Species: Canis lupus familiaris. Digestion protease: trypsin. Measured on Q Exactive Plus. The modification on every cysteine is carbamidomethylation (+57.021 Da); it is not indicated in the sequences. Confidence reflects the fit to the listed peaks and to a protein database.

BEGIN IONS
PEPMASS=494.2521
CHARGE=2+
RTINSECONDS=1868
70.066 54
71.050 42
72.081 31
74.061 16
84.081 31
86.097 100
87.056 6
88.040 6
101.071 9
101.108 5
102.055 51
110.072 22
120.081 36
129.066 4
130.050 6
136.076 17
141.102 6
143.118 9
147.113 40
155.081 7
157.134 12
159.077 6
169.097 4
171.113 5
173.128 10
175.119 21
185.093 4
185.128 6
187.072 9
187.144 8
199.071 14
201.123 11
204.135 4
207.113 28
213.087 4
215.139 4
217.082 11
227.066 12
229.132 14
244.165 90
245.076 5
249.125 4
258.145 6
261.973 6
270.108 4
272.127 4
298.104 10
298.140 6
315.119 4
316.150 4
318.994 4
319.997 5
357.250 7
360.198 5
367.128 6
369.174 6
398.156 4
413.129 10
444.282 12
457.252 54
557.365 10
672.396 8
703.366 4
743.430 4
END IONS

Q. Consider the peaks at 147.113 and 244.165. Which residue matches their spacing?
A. Here the gap is 97.052, a match for proline (P) with its residue mass of 97.053.

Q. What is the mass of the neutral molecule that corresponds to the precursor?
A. Result 986.490 Da; calc: (m/z − 1.00728) × 2.

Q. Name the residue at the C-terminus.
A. Lysine (K)

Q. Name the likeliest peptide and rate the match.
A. EDADLSLPK
Confidence: 99%
Could also be: nothing close

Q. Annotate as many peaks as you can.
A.
- 86.097: L/I immonium
- 244.165: y2
- 70.066: P immonium
- 102.055: a1
- 147.113: y1
- 84.081: K-NH3 immonium
- 227.066: b2-H2O
- 444.282: y4
- 217.082: a2
- 201.123: internal LS
- 298.104: b3-H2O
- 557.365: y5
- 413.129: b4-H2O
- 173.128: internal LS-CO
- 187.072: internal DA
- 672.396: y6
- 357.250: y3
- 159.077: internal DA-CO
- 88.040: D immonium
- 298.140: internal DLS-H2O
- 245.076: b2
- 101.108: K immonium
- 743.430: y7
- 316.150: internal DLS

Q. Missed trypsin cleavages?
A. No site was missed.

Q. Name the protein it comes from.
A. AHNAK nucleoprotein (AHNAK, A0A8C0MJ24), residues 4597 to 4605.